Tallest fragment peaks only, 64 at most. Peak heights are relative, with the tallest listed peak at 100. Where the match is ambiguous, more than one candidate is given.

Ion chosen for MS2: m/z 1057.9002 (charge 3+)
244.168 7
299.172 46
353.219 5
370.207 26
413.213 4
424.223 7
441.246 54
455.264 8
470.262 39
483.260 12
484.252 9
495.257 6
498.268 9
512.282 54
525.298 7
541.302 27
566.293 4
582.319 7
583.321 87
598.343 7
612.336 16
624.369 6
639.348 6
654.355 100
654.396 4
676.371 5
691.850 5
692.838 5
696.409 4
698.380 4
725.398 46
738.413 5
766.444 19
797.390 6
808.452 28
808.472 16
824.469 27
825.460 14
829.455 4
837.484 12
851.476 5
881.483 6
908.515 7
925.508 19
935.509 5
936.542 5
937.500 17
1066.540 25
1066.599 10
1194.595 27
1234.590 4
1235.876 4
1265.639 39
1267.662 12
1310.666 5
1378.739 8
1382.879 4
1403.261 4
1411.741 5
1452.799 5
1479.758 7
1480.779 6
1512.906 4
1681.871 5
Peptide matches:
  [Carbamidomethyl]-AVAAAAAAAVTPAAIAAATTTLAQEEPVAAPEPK (prob. 75%)
Observed mass: 3170.679 Da
Fragment matches: b8 654.355 | b7 583.321 | b5 441.246 | b6 512.282 | b3 299.172 | b9 725.398 | y12 1265.639 | y4 470.262 | y8 808.452 | b10 824.469 | y5 541.302 | y11 1194.595 | b4 370.207 | y10 1066.540 | b11 925.508 | y9 937.500 | y6 612.336 | y13 1378.739 | y2 244.168 | y14 1479.758 | PAAI internal 353.219 | y16 1681.871

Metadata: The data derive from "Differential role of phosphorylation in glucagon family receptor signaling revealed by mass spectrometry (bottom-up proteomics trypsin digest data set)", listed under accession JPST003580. Organism of origin: Homo sapiens. Proteins were digested with trypsin.